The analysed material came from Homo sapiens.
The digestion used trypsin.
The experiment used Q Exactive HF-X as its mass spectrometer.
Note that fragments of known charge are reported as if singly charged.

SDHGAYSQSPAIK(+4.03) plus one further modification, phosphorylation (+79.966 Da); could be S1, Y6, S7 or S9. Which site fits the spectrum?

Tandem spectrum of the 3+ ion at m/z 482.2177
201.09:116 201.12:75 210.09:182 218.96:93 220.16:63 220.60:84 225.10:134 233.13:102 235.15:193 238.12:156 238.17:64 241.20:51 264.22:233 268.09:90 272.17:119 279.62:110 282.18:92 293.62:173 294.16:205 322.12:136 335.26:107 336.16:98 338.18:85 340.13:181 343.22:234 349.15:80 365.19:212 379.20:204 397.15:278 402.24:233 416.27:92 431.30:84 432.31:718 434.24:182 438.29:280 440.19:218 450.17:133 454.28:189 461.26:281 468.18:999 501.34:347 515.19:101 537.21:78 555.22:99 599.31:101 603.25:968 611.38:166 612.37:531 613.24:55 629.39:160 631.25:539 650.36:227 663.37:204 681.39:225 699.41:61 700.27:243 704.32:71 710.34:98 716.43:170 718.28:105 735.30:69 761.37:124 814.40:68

The modification resides on S9; written in full, SDHGAYSQS(+79.97)PAIK(+4.03). The signal assigned to y5 at 599.31 and b7 at 718.28 is compatible with S9 and not with S7. Putting the modification on S9 matches y5 at 599.31, b6 at 631.25 and b7 at 718.28; putting it on Y6 does not. S9 accounts for b4 at 397.15, b5 at 468.18 and b6 at 631.25, which S1 cannot do.

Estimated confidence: firm
Fragment assignments:
y2 264.22
y3 335.26
y4 432.31
y5 599.31
y7 814.40
b3 340.13
b4 397.15
b5 468.18
b6 631.25
b7 718.28
y5-H3PO4 501.34
y6-H3PO4 629.39
y6-NH3 710.34
y7-H3PO4 716.43
b3-H2O 322.12
b5-H2O 450.17
b6-H2O 613.24
b7-H2O 700.27
a5 440.19
a6 603.25
internal-PAI 282.18